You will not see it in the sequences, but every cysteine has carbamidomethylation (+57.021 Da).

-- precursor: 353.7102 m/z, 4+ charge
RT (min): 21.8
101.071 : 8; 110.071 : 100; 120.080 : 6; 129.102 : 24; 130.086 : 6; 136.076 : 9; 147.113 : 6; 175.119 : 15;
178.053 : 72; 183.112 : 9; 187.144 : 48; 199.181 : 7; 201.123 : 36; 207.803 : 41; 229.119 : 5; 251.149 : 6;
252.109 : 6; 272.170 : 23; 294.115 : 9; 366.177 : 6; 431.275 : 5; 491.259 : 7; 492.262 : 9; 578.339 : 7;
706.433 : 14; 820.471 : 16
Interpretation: LLDLHNKFRQK [tentative]; else ILDIHNKFRQK [tentative]
The sequence fits with Ile and with Leu.
Measured neutral mass: 1410.812 Da
Fragment matches for the first candidate: 101.071 imm(Q), 110.071 imm(H), 120.080 imm(F), 129.102 y1-H2O, 130.086 y1-NH3, 147.113 y1, 199.181 a2, 366.177 int DLH, 431.275 y3, 578.339 y4, 706.433 y5, 820.471 y6

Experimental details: Sample conditions: organism: Hemiscolopendra marginata; material: whole venom; extract: tryptic digest with spiked E. coli protein standards. Proteins were subjected to digestion with trypsin. Instrument of acquisition: Q Exactive HF.